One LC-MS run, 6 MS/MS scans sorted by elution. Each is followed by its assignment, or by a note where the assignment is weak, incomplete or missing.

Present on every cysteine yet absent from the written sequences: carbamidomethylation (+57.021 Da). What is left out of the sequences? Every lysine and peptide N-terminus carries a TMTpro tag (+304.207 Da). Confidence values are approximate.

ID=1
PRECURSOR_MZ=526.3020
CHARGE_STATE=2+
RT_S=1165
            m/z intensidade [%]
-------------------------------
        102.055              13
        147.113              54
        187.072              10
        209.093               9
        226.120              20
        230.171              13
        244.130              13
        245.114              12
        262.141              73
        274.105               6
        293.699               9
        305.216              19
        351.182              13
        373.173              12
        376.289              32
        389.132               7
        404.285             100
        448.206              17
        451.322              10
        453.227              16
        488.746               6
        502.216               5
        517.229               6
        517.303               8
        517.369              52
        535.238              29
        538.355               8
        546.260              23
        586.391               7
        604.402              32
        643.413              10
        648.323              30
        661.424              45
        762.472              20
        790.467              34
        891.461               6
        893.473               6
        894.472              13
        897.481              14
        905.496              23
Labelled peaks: none made
Rank 1: unidentified

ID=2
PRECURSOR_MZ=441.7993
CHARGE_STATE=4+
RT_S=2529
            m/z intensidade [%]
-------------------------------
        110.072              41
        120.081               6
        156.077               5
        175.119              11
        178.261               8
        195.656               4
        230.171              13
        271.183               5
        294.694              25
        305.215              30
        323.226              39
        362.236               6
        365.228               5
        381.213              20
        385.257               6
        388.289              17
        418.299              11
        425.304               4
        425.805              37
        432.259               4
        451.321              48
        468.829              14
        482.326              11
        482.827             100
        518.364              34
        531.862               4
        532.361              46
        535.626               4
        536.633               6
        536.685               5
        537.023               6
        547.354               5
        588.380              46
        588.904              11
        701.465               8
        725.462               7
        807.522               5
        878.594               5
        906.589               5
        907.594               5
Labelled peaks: y1 at 451.321; y2 at 588.380; y2^2 at 294.694; y3 at 701.465; b1 at 418.299; b2^2 at 425.805; b3^2 at 482.827; b4^2 at 532.361; b5^2 at 588.904; internal-KN at 547.354; imm H at 110.072; whole tag at 305.215
Rank 1: LKNVIHK (strong)
Mods: only the fixed ones; Molecular formula: C63[13C]21H145N15[15N]6O18; Error: +4.4 ppm; Cleavages seen: 6 of 6; Taxon: Mus musculus

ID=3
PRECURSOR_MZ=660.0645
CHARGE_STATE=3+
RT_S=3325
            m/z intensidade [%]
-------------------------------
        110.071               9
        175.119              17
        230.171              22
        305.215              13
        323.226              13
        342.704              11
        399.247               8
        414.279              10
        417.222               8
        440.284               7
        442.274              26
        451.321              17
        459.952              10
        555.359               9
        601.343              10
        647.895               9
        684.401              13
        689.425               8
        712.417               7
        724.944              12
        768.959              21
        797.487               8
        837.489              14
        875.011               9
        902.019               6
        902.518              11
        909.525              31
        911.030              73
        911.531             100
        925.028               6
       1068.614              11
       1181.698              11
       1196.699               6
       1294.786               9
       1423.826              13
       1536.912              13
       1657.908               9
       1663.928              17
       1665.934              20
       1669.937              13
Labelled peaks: none made
Rank 1: no reliable match

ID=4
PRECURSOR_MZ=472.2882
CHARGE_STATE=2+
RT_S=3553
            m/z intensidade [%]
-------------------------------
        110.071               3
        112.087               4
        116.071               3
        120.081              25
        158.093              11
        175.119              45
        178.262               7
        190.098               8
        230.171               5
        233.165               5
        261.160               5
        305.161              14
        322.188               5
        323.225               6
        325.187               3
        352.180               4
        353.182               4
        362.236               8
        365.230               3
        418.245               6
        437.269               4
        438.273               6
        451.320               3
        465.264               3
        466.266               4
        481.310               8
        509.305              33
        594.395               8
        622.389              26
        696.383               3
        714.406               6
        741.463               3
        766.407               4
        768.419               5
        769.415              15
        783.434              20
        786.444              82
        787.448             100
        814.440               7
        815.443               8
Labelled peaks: none made
Rank 1: unassigned

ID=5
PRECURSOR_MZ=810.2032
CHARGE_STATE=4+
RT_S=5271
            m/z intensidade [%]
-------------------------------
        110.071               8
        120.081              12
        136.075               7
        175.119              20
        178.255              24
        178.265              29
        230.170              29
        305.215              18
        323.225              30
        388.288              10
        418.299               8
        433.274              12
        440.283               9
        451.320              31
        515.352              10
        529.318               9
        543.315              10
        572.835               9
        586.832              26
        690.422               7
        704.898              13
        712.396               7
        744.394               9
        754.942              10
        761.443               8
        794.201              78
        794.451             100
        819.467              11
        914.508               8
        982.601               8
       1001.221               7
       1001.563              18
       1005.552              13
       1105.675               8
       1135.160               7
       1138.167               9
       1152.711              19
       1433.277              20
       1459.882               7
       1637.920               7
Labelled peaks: none made
Rank 1: no peptide assigned

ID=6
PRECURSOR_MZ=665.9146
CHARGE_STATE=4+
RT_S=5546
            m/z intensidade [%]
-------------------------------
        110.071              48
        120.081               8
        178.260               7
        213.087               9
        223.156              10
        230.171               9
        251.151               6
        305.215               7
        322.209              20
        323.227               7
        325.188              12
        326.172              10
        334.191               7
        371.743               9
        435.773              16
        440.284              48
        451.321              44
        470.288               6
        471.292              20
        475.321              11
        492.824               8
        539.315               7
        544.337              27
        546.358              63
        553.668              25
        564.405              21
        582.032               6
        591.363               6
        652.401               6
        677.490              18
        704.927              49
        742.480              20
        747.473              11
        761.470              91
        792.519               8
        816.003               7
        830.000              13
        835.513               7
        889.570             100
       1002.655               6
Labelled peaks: none made
Rank 1: unidentified

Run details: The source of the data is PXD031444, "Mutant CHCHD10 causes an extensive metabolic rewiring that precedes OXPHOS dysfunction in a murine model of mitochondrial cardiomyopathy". Sample origin: Mus musculus. The study asks how mutant CHCHD10 drives metabolic rewiring and the mitochondrial integrated stress response in the heart before bioenergetic failure. Heart tissue from CHCHD10 knock-in mutant mice and wild-type controls was profiled by proteomics. The digestion used trypsin. These are HCD spectra acquired on Orbitrap Fusion Lumos.